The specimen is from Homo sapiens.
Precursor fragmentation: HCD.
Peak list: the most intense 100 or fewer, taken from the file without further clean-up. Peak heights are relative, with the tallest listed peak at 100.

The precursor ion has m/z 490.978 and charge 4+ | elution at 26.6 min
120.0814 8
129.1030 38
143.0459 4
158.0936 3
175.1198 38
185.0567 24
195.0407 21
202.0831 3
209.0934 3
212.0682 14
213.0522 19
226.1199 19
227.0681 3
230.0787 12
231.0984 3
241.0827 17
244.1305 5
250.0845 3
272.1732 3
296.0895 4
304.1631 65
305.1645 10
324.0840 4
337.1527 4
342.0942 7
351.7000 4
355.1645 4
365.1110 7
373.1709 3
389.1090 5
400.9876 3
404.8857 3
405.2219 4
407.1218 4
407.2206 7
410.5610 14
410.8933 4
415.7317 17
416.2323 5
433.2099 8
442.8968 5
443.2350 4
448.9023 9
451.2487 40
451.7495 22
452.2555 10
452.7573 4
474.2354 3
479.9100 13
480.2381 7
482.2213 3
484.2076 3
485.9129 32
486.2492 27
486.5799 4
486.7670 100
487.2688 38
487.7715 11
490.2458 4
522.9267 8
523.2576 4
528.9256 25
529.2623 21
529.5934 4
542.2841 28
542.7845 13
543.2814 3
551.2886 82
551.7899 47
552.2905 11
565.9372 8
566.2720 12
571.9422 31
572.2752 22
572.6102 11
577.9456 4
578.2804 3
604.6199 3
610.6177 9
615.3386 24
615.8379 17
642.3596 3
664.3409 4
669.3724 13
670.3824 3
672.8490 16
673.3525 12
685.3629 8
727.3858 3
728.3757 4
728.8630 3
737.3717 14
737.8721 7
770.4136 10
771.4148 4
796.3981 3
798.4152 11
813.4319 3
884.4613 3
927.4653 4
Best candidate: DNEEEDKEAAQLREER (99%)
Chemical formula: C77H125N25O35
Calculated monoisotopic mass: 1959.8770 Da
Bond coverage: 12 of 15
Source protein: Elongation factor 1-delta (EEF1D, P29692)
Protein positions: 163-178
Organism: Homo sapiens
Observed mass: 1959.883 Da
Order not fixed by the main ion series: D1-N2, L12-R13
Matched peaks:
  158.09 y_1-NH3
  175.12 y_1
  202.08 a_2
  212.07 b_2-H2O
  213.05 b_2-NH3
  230.08 b_2
  244.13 internal-DK
  304.16 y_2
  305.16 y_2 isotope
  342.09 b_3-NH3
  351.70 y_5²⁺
  355.16 internal-EDK-H2O
  373.17 internal-EDK
  407.22 y_6-NH3²⁺
  410.56 y_10³⁺
  410.89 y_10³⁺ isotope
  415.73 y_6²⁺
  416.23 y_6²⁺ isotope
  433.21 y_3
  448.90 y_11³⁺
  451.25 y_7²⁺
  451.75 y_7²⁺ isotope
  452.26 y_7²⁺ 2nd isotope
  452.76 y_7²⁺ 3rd isotope
  486.77 y_8²⁺
  487.27 y_8²⁺ isotope
  487.77 y_8²⁺ 2nd isotope
  542.28 y_9-H2O²⁺
  542.78 y_9-H2O²⁺ isotope
  543.28 y_9-H2O²⁺ 2nd isotope
  551.29 y_9²⁺
  551.79 y_9²⁺ isotope
  552.29 y_9²⁺ 2nd isotope
  577.95 y_14³⁺
  578.28 y_14³⁺ isotope
  615.34 y_10²⁺
  615.84 y_10²⁺ isotope
  664.34 y_11-NH3²⁺
  672.85 y_11²⁺
  673.35 y_11²⁺ isotope
  685.36 y_5-NH3
  728.86 y_12-NH3²⁺
  737.37 y_12²⁺
  737.87 y_12²⁺ isotope
  813.43 y_6-NH3
  884.46 y_7-NH3